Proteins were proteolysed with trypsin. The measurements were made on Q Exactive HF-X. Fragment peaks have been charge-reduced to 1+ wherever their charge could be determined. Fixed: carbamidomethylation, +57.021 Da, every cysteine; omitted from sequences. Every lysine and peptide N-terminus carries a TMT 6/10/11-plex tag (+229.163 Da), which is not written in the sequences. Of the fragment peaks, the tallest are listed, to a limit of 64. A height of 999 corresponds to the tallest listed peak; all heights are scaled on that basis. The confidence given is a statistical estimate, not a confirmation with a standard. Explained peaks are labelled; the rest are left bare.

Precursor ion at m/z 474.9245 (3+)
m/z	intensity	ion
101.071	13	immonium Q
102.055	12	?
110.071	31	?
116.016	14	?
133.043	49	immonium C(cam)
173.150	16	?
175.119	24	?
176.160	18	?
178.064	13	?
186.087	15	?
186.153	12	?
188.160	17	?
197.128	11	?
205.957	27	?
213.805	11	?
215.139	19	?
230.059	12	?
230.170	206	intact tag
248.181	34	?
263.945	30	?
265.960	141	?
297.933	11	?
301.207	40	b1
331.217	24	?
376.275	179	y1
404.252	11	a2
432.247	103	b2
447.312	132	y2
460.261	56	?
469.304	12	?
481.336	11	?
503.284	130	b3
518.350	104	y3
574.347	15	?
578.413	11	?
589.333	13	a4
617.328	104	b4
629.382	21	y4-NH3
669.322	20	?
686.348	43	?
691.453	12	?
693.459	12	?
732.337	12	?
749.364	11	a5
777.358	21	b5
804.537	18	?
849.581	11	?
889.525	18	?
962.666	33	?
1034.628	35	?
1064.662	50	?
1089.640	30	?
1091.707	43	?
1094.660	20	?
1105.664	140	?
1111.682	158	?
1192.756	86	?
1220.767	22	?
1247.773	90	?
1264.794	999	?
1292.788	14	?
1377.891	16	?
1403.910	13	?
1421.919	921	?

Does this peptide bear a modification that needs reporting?
No modification to report.

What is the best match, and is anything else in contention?
AMANCQAAK
Confidence in the match: very strong

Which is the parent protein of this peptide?
Fructose-bisphosphate aldolase B (ALDOB, P05062), residues 332 to 340.